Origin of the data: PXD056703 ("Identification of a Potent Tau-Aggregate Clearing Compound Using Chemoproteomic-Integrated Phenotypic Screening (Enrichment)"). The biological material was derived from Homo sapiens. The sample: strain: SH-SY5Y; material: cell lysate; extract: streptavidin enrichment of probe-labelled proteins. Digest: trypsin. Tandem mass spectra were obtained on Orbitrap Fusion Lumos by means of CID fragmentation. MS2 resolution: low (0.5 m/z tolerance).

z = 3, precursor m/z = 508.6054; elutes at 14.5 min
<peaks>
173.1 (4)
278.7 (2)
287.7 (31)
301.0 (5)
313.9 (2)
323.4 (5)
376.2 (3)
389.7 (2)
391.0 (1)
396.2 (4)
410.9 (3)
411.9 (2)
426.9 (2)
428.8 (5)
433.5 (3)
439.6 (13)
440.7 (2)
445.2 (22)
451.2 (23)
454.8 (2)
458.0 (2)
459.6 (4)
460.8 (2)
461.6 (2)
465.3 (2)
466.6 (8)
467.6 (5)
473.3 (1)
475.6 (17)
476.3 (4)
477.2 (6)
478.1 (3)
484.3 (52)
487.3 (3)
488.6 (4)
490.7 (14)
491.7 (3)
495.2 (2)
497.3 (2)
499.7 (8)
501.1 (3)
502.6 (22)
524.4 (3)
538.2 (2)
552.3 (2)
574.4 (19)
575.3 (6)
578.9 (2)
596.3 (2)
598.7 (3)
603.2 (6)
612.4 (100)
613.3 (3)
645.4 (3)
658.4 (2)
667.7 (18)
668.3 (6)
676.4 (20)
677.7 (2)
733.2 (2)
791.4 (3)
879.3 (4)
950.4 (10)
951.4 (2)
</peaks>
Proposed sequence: TAQPDHTQAPTK(+229.16) (confidence 99%)
Chemical formula: C62[13C]4H107N18[15N]O22
Monoisotopic mass: 1522.7943 Da
Explained intensity: 56%
Protein's organism: Homo sapiens
Order not fixed by the main ion series: T1-A2, P4-Q8, T11-K12
Annotation: b2 at 173.1; y3^2 at 287.7; b3 at 301.0; y10^3 at 451.2; b9^2 at 475.6; y2 at 477.2; b5-H2O at 495.2; prec-H2O^3 at 502.6; b10^2 at 524.4; y3 at 574.4; y3 iso1 at 575.3; y9^2 at 612.4; y4 at 645.4; y10-H2O^2 or y10-NH3^2 at 667.7; y10^2 at 676.4; b8 at 879.3; b9 at 950.4; b9 iso1 at 951.4